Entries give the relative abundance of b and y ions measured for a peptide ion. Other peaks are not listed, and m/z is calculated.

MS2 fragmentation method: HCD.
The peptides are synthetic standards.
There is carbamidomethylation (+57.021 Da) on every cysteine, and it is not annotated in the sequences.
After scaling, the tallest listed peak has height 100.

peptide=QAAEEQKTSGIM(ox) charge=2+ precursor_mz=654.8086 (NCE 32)
	m=166.053;h=100.0 = y_1
	m=200.103;h=26.6 = b_2
	m=271.140;h=14.8 = b_3
	m=279.137;h=12.3 = y_2
	m=336.159;h=7.0 = y_3
	m=390.700;h=0.4 = y_7++
	m=400.183;h=4.6 = b_4
	m=423.191;h=7.3 = y_4
	m=455.221;h=0.9 = y_8++
	m=515.744;h=0.4 = b_10++
	m=519.742;h=0.6 = y_9++
	m=524.238;h=8.1 = y_5
	m=529.225;h=5.2 = b_5
	m=555.261;h=1.1 = y_10++
	m=572.286;h=1.0 = b_11++
	m=652.333;h=22.8 = y_6
	m=657.284;h=3.2 = b_6
	m=780.392;h=16.0 = y_7
	m=785.379;h=0.9 = b_7
	m=886.427;h=1.5 = b_8
	m=909.435;h=17.7 = y_8
	m=973.458;h=1.0 = b_9
	m=1030.480;h=2.7 = b_10
	m=1038.477;h=10.8 = y_9
	m=1109.514;h=20.9 = y_10
	m=1143.564;h=2.4 = b_11
	m=1180.551;h=4.2 = y_11

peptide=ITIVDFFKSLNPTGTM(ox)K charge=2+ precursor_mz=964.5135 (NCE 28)
	m=147.113;h=3.5 = y_1
	m=215.139;h=26.7 = b_2
	m=294.148;h=20.8 = y_2
	m=328.223;h=19.3 = b_3
	m=395.196;h=14.8 = y_3
	m=427.292;h=13.6 = b_4
	m=452.217;h=24.4 = y_4
	m=542.318;h=24.7 = b_5
	m=553.265;h=7.5 = y_5
	m=650.318;h=100.0 = y_6
	m=689.387;h=15.0 = b_6
	m=693.858;h=15.1 = y_12++
	m=751.371;h=23.4 = y_13++
	m=764.361;h=37.9 = y_7
	m=800.906;h=32.4 = y_14++
	m=836.455;h=17.5 = b_7
	m=857.448;h=30.2 = y_15++
	m=877.445;h=19.9 = y_8
	m=907.971;h=16.8 = y_16++
	m=1051.582;h=15.4 = b_9
	m=1092.572;h=36.8 = y_10
	m=1164.666;h=14.9 = b_10
	m=1239.640;h=35.2 = y_11
	m=1278.709;h=42.1 = b_11
	m=1386.709;h=18.2 = y_12
	m=1476.810;h=3.3 = b_13
	m=1501.736;h=24.7 = y_13
	m=1600.804;h=7.7 = y_14

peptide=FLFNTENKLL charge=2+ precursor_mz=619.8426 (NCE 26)
	m=132.102;h=8.3 = y_1
	m=245.186;h=14.6 = y_2
	m=261.160;h=70.4 = b_2
	m=373.281;h=8.3 = y_3
	m=408.228;h=7.9 = b_3
	m=487.324;h=8.2 = y_4
	m=489.766;h=16.9 = y_8++
	m=497.753;h=6.2 = b_8++
	m=522.271;h=4.0 = b_4
	m=554.295;h=6.7 = b_9++
	m=616.366;h=12.4 = y_5
	m=623.319;h=3.4 = b_5
	m=717.414;h=21.7 = y_6
	m=752.361;h=3.8 = b_6
	m=831.457;h=40.7 = y_7
	m=866.404;h=6.5 = b_7
	m=978.525;h=100.0 = y_8
	m=994.499;h=18.0 = b_8
	m=1091.609;h=6.6 = y_9
	m=1107.583;h=12.0 = b_9

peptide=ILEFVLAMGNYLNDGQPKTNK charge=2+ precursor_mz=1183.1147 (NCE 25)
	m=227.175;h=19.2 = b_2
	m=362.203;h=26.4 = y_3
	m=503.286;h=26.7 = b_4
	m=587.351;h=87.8 = y_5
	m=602.355;h=51.1 = b_5
	m=715.439;h=22.4 = b_6
	m=772.431;h=65.3 = y_7
	m=786.476;h=58.0 = b_7
	m=917.516;h=24.3 = b_8
	m=1005.509;h=25.8 = y_18++
	m=1114.585;h=31.4 = y_10
	m=1391.691;h=37.3 = y_12
	m=1448.713;h=100.0 = y_13
	m=1579.753;h=57.4 = y_14
	m=1650.790;h=36.4 = y_15
	m=1650.820;h=36.4 = b_15
	m=1763.875;h=33.7 = y_16